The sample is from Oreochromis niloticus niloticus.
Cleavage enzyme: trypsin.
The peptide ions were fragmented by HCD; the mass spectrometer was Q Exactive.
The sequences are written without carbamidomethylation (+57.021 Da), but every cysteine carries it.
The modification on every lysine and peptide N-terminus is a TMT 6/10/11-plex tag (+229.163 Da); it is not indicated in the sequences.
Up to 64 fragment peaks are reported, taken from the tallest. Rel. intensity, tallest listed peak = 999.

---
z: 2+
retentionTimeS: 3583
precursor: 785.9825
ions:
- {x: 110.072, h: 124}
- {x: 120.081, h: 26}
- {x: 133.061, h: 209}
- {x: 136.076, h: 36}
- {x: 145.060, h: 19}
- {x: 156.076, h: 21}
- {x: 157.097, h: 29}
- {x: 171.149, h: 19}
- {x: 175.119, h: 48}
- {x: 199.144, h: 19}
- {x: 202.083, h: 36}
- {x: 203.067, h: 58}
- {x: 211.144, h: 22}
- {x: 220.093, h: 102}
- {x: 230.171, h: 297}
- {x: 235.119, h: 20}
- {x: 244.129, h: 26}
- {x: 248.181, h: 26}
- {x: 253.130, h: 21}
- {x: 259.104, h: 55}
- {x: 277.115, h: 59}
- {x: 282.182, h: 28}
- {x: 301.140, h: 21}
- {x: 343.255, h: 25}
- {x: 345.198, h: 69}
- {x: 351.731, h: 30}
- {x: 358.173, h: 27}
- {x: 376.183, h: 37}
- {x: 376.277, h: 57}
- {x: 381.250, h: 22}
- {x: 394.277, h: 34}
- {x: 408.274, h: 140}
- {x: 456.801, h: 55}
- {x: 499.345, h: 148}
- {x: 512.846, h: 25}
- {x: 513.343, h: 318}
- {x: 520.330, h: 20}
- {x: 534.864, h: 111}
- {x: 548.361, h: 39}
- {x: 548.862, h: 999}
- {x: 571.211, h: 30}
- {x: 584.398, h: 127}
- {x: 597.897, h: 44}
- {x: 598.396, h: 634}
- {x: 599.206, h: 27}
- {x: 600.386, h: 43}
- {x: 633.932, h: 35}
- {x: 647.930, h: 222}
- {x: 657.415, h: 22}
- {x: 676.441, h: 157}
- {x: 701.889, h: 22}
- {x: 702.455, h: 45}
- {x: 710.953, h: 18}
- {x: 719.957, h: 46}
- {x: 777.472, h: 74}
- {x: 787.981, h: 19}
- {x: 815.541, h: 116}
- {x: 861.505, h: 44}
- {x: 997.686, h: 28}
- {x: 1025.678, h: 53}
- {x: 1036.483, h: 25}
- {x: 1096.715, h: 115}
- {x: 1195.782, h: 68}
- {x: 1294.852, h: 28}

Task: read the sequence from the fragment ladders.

The neutral mass of the precursor (m/z 785.9825, 2+) is 1569.950 Da.

y ions in order from the C-terminus, measured from water plus a proton (19.018):
y1 133.061: +114.043 = N
y2 220.093: +87.032 = S
y3 277.115: +57.022 = G
y4 376.183: +99.068 = V
Intact peptide (MH+) less the final y ion: 1194.77 = a gap, left open

b ions, from the N-terminus, starting at a proton (1.007):
b1 345.198: +344.191 = D with the terminal +229.16
b2 702.455: +357.257 = K(+229.16)
b3 815.541: +113.086 = L/I
b5 1025.678: +210.137 = a gap that may be L/I + P (this step gives no order)
b6 1096.715: +71.037 = A
b7 1195.782: +99.067 = V
b8 1294.852: +99.070 = V
From the final b ion to the whole peptide (MH+ minus water): 258.10 = maybe E + E

That gives DKL[210.137]AVVGSN; these steps do not settle the rest. L stands for leucine or isoleucine, which have the same mass.

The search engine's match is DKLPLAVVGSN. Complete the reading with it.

- PL: calculated 210.137, observed 210.137
Peptide mass: 1569.950 Da (calculated).

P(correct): 99%
Peak labels: 548.862 b6^2 | 598.396 b7^2 | 513.343 b5^2 | 230.171 cleaved tag | 647.930 b8^2 | 133.061 y1 | 676.441 b9^2 | 815.541 b3 | 1096.715 b6 | 220.093 y2 | 777.472 precursor-NH3^2 | 345.198 b1 | 1195.782 b7 | 277.115 y3 | 203.067 y2-NH3 | 259.104 y3-H2O | 1025.678 b5 | 719.957 b10^2 | 702.455 b2 | 376.183 y4 | 202.083 y2-H2O | 157.097 int(VG) | 997.686 a5 | 282.182 int(PLA) | 1294.852 b8 | 358.173 y4-H2O | 244.129 int(VGS) | 211.144 int(LP) | 381.250 int(PLAV) | 199.144 int(VV) | 145.060 int(GS) | 171.149 int(VV-CO) | 710.953 b10-H2O^2